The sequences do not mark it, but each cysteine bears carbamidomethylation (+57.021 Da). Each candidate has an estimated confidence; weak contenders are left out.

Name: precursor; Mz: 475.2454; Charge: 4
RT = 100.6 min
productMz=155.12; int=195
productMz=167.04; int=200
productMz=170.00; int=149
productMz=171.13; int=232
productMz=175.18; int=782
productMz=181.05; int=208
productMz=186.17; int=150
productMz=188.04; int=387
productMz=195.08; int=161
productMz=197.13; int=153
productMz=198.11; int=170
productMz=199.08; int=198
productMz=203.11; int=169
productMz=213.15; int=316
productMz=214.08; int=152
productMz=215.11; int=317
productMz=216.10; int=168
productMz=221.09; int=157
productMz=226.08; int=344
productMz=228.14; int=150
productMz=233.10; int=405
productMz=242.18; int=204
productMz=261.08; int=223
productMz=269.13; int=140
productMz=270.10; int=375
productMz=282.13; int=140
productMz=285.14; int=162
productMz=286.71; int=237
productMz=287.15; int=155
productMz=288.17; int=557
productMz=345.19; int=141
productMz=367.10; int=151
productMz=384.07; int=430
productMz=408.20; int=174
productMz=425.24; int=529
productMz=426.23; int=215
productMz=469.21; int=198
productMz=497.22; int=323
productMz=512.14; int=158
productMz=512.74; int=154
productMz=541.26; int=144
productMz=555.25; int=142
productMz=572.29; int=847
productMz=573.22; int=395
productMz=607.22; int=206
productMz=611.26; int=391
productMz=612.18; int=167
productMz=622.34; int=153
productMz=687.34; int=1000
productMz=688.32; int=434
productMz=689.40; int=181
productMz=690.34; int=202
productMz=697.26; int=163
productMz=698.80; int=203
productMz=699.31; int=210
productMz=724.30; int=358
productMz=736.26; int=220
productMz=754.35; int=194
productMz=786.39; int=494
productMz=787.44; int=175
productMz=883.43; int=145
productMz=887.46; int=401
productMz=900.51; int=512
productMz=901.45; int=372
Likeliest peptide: MELKPGDNLNVN[+0.9840]FHLR - near certain, 98%
Modified residues: deamidation on N12
Molecular formula: C83H132N24O25S
Monoisotopic mass: 1896.9516 Da
Error: +0.5 ppm
Explained intensity: 47%
Cleavages seen: 9 of 15
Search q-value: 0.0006
Protein match: Complement C3 (C3, P01027)
Residues: 463-478
Species: Mus musculus
Order taken from the database: M1-E2, L3-K4, P5-L9
Marked peaks: 175.18 y1, 213.15 y3²⁺, 233.10 a2, 261.08 b2, 270.10 y2-H2O, 286.71 y4²⁺, 288.17 y2, 408.20 y3-NH3, 425.24 y3, 572.29 y4, 573.22 y4 iso1, 687.34 y5, 688.32 y5 iso1, 699.31 y12²⁺, 786.39 y6, 787.44 y6 iso1, 883.43 y7-NH3, 900.51 y7, 901.45 y7 iso1

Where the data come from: This one is from Mus musculus. Proteins were digested with trypsin. Fragment masses are of low resolution, good to about 0.5 m/z.